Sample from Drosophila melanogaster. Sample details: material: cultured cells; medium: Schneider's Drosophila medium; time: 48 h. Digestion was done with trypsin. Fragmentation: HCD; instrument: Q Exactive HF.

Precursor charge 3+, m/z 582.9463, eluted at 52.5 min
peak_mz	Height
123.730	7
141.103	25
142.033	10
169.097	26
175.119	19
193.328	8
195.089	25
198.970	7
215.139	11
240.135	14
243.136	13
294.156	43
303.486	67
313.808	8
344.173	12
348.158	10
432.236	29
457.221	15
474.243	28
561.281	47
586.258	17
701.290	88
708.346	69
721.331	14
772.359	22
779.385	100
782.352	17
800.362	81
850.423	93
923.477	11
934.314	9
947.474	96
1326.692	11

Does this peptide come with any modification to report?
None.

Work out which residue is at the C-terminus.
It is arginine (R).

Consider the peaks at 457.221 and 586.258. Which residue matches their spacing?
The gap is 129.037, which matches glutamate (E), residue mass 129.043.

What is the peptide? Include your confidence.
1) GHVYEDVPAAFEAWR (confidence 0.99)

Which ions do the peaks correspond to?
779.385 (y6); 947.474 (y8); 850.423 (y7); 701.290 (b6); 800.362 (b7); 708.346 (y5); 561.281 (y4); 294.156 (b3); 432.236 (y3); 474.243 (y8++); 169.097 (internal PA); 141.103 (internal PA-CO); 195.089 (b2); 772.359 (a7); 175.119 (y1); 586.258 (b5); 782.352 (b7-H2O); 457.221 (b4); 240.135 (internal PAA); 344.173 (y2-NH3); 348.158 (internal AFE)

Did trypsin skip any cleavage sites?
No site was missed.

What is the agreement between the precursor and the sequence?
Error in ppm: +0.5 (calculated m/z 582.9460).